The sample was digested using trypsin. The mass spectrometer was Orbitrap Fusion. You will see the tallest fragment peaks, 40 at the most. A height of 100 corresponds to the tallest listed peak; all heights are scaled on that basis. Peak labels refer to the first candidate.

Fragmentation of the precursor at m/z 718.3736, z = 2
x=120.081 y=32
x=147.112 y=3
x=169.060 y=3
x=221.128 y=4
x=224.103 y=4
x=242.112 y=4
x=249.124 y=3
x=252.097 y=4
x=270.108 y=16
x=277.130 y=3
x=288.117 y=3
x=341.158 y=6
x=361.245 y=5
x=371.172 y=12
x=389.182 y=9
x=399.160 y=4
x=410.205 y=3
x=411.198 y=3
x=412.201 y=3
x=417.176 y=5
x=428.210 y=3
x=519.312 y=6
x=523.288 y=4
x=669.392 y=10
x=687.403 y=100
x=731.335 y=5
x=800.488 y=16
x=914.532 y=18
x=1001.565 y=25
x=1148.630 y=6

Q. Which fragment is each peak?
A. 147.112 [y1 +K] | 361.245 [y3 +TI] | 519.312 [y5 +GT] | 687.403 [y7 +PA] | 800.488 [y8 +L] | 914.532 [y9 +N] | 1001.565 [y10 +S] | 1148.630 [y11 +F] | 288.117 [b3 +EGT] | 669.392 [y7-H2O] | 169.060 [b2-H2O] | 270.108 [b3-H2O] | 417.176 [b4-H2O] | 731.335 [b7-H2O] | 221.128 [internal TF-CO] | 249.124 [internal TF] | 428.210 [internal PAGTT] | 120.081 [immonium F]

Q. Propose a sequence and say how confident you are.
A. EGTFSNLPAGTTIK (99%)

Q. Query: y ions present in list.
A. y1, y3, y5, y7, y8, y9, y10 and y11.

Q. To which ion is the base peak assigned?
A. m/z 687.403 represents y7, namely the last 7 residues (PAGTTIK), charge 1+.

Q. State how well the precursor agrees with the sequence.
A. Theory gives m/z 718.3750; the error is then -2.0 ppm.